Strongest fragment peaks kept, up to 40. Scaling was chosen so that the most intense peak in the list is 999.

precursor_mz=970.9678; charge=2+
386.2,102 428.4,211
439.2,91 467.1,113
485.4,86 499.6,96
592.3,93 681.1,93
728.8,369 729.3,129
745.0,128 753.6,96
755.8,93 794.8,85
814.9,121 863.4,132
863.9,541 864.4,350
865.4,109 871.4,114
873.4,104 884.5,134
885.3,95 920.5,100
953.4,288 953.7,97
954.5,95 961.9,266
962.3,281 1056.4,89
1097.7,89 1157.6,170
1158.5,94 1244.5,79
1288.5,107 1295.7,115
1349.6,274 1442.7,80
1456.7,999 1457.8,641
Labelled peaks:
| m/z | ion |
|---|---|
| 1456.7 | y15 |
| 1457.8 | y15 isotope |
| 728.8 | y15++ |
| 961.9 | precursor-H2O++ |
| 428.4 | y4 |
| 1157.6 | y12 |
| 884.5 | y9 |
| 871.4 | y18++ |
| 467.1 | b5-H2O |
| 386.2 | b4 |
| 885.3 | y9 isotope |
| 1158.5 | y12 isotope |
| 485.4 | b5 |
| 1442.7 | b15 |
Matches:
#1 QAGEVPAMTGDGVNDAPALK | secure
Modified residues: none
Theoretical neutral mass: 1939.9309 Da
Precursor mass error: -5.1 ppm
Matched intensity: 47%
Bonds covered: 7 of 19
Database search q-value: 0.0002
Taxon: Prymnesium parvum
Residues the ladder does not order: Q1-A2, G3-E4, P6-M8, T9-D11, G12-D15, P17-K20

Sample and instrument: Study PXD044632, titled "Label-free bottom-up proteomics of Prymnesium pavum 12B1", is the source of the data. The sample was obtained from Prymnesium parvum. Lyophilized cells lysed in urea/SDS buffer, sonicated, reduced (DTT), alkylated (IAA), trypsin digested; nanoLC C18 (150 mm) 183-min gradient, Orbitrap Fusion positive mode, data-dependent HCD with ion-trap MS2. Recorded for this sample: strain: 12B1; material: lyophilized cell pellet; extract: tryptic peptides (urea/SDS lysate). The protease used was trypsin. Tandem mass spectra were obtained on Orbitrap Fusion by means of CID fragmentation. Fragments were measured at unit resolution, so match them within 0.5 m/z.